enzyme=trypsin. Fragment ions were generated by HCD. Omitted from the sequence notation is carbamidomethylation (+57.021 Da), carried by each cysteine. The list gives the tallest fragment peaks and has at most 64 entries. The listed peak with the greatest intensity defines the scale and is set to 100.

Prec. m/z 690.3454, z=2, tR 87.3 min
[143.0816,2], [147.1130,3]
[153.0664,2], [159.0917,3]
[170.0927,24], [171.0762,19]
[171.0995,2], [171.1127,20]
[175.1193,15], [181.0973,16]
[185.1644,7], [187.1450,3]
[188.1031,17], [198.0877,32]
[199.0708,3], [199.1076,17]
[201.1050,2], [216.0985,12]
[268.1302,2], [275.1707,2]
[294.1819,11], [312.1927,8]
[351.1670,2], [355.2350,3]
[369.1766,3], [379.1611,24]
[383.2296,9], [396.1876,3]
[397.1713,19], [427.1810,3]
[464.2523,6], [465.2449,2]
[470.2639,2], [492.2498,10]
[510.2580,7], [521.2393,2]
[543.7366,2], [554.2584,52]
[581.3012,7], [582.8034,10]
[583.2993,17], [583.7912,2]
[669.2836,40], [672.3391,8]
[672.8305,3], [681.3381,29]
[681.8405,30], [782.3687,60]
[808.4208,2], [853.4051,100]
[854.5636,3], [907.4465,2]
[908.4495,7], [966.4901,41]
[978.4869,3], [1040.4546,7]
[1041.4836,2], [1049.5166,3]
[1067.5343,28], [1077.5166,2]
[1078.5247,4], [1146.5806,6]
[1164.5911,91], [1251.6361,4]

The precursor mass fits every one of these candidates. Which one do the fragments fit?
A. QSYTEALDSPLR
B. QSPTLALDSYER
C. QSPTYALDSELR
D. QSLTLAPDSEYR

It is B, QSPTLALDSYER. Number of matched b and y ions: 6 for A, 10 for B, 7 for C and 7 for D.

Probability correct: 0.99
Explained peaks: 175.1193 -> y(1) +R, 554.2584 -> y(4) +SYE, 669.2836 -> y(5) +D, 782.3687 -> y(6) +L, 853.4051 -> y(7) +A, 966.4901 -> y(8) +L, 1067.5343 -> y(9) +T, 1164.5911 -> y(10) +P, 582.8034 -> y(10)^2, 216.0985 -> b(2) +QS, 1146.5806 -> y(10)-18, 198.0877 -> b(2)-18, 199.0708 -> b(2)-17, 396.1876 -> b(4)-18, 397.1713 -> b(4)-17, 510.2580 -> b(5)-17, 808.4208 -> b(8)-18, 188.1031 -> a(2), 681.3381 -> prec-18^2, 171.1127 -> int(PT-28), 181.0973 -> int(PT-18), 199.1076 -> int(PT), 294.1819 -> int(PTL-18), 312.1927 -> int(PTL), 383.2296 -> int(PTLA), 681.8405 -> prec-18^2 isotope